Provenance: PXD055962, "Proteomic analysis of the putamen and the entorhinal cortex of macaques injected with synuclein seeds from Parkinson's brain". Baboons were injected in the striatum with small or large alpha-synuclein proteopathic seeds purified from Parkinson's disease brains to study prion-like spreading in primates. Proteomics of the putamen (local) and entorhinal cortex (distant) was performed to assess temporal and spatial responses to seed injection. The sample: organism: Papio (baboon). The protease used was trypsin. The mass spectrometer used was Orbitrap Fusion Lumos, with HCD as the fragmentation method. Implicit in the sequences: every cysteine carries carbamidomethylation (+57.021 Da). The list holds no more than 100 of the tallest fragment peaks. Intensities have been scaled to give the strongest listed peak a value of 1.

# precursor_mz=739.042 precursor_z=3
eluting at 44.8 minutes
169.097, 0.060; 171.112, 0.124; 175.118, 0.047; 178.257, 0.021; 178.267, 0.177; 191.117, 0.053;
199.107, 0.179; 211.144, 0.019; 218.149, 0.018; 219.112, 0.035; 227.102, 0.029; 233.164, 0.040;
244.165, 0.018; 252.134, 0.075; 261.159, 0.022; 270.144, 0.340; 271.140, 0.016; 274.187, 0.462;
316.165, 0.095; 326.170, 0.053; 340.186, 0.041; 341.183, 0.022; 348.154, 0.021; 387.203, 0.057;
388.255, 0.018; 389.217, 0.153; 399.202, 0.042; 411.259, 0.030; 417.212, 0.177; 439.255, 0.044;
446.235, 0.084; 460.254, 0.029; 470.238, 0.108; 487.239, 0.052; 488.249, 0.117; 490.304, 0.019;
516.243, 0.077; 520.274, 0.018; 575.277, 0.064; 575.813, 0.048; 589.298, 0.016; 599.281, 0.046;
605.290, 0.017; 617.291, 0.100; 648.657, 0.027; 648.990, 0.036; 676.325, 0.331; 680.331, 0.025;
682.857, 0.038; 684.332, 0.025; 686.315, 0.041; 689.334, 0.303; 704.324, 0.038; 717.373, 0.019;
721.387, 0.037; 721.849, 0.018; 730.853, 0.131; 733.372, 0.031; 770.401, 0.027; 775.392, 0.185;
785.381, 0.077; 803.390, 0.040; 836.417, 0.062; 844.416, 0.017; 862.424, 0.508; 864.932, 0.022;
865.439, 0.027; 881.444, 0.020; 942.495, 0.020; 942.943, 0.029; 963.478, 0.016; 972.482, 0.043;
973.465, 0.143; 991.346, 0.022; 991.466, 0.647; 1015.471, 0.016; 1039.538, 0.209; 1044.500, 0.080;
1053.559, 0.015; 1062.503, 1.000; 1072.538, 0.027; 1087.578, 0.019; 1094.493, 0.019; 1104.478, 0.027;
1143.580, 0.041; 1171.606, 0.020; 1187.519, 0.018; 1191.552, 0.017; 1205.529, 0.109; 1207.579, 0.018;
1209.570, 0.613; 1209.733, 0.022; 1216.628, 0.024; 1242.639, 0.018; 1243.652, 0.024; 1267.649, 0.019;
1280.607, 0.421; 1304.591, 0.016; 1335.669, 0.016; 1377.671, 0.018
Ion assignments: y2 218.149, a3 244.165, b4-H2O 341.183, y4 388.255, y9 2+ 487.239, y18 3+ 648.657, y18 3+ isotope 648.990, y13 2+ 717.373, y7 721.387, prec-NH3 3+ 733.372, y8 836.417, y16 2+ 864.932, y16 2+ isotope 865.439, b9 881.444, b18 2+ 942.943, y18-H2O 2+ 963.478, y18 2+ 972.482, y9 973.465, b10 1044.500, y10 1072.538, b11 1143.580, y11 1171.606, b12 1242.639, b12 isotope 1243.652
Peptide call: TGISQGHTVYVVHDGFEGLAK, 90%
Modifications: none | Chemical formula: C99H151N27O31 | Intensity explained: 9%
Apparently also in the isolation window: TPAFAESVTEGDVR (2+, m/z 739.86): y1 175.118, b2 199.107, b3 270.144, y2 274.187, b4 417.212, y4 446.235, b5 488.249, y5 575.277, b6 617.291, y6 676.325, b7 704.324, y7 775.392, b8 803.390, y8 862.424, y9 991.466, y10 1062.503, b12 1205.529, y11 1209.570, y12 1280.607, b13 1304.591